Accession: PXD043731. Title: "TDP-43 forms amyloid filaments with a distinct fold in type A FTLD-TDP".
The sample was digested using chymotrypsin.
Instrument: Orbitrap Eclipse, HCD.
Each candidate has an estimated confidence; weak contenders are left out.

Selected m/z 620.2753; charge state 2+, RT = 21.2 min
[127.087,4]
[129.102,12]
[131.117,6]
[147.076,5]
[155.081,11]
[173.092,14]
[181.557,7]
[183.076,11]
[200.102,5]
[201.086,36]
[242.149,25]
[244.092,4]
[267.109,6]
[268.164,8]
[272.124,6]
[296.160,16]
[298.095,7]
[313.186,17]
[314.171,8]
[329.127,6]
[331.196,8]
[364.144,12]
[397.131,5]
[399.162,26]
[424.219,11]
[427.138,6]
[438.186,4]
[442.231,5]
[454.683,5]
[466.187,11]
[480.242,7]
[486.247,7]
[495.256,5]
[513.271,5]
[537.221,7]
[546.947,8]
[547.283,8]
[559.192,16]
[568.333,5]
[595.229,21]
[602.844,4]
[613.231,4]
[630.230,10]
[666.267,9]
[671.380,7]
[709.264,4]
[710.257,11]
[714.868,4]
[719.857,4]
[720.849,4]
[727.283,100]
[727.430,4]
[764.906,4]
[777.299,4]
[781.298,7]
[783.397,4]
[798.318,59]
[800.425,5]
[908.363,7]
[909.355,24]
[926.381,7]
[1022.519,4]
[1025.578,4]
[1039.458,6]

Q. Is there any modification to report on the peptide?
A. Yes, record carbamidomethylation on C8.

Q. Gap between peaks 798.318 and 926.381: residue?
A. A residue mass of 128.059, that of glutamine (Q), matches the observed gap of 128.063.

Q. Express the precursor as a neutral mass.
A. With 1.00728 as the proton mass, (m/z − 1.00728) × 2 = 1238.536 Da.

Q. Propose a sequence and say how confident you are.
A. EALQAPAC(cam)HEN
Estimated confidence: 0.99

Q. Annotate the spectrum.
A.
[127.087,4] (unknown)
[129.102,12] (unknown)
[131.117,6] (unknown)
[147.076,5] (unknown)
[155.081,11] (unknown)
[173.092,14] (a2)
[181.557,7] (unknown)
[183.076,11] (b2-H2O)
[200.102,5] (internal QA)
[201.086,36] (b2)
[242.149,25] (internal LQ)
[244.092,4] (y2-H2O)
[267.109,6] (internal HE)
[268.164,8] (unknown)
[272.124,6] (unknown)
[296.160,16] (b3-H2O)
[298.095,7] (internal C(cam)H)
[313.186,17] (internal ALQ)
[314.171,8] (b3)
[329.127,6] (internal PAC(cam))
[331.196,8] (unknown)
[364.144,12] (y6^2+)
[397.131,5] (unknown)
[399.162,26] (y3)
[424.219,11] (b4-H2O)
[427.138,6] (internal C(cam)HE)
[438.186,4] (unknown)
[442.231,5] (b4)
[454.683,5] (y8-H2O^2+)
[466.187,11] (internal PAC(cam)H)
[480.242,7] (unknown)
[486.247,7] (unknown)
[495.256,5] (b5-H2O)
[513.271,5] (b5)
[537.221,7] (unknown)
[546.947,8] (unknown)
[547.283,8] (unknown)
[559.192,16] (y4)
[568.333,5] (unknown)
[595.229,21] (internal PAC(cam)HE)
[602.844,4] (unknown)
[613.231,4] (unknown)
[630.230,10] (y5)
[666.267,9] (unknown)
[671.380,7] (unknown)
[709.264,4] (y6-H2O)
[710.257,11] (y6-NH3)
[714.868,4] (unknown)
[719.857,4] (unknown)
[720.849,4] (unknown)
[727.283,100] (y6)
[727.430,4] (unknown)
[764.906,4] (unknown)
[777.299,4] (unknown)
[781.298,7] (y7-NH3)
[783.397,4] (unknown)
[798.318,59] (y7)
[800.425,5] (unknown)
[908.363,7] (y8-H2O)
[909.355,24] (y8-NH3)
[926.381,7] (y8)
[1022.519,4] (unknown)
[1025.578,4] (unknown)
[1039.458,6] (y9)

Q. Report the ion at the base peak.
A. The peak at m/z 727.283 comes from y6, that is, the last 6 residues (PACHEN), charge 1+.

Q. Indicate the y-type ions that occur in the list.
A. y3, y4, y5, y6, y7, y8 and y9.

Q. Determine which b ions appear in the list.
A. b2, b3, b4 and b5.

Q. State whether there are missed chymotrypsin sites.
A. Cleavage did not occur after L3; the total is 1.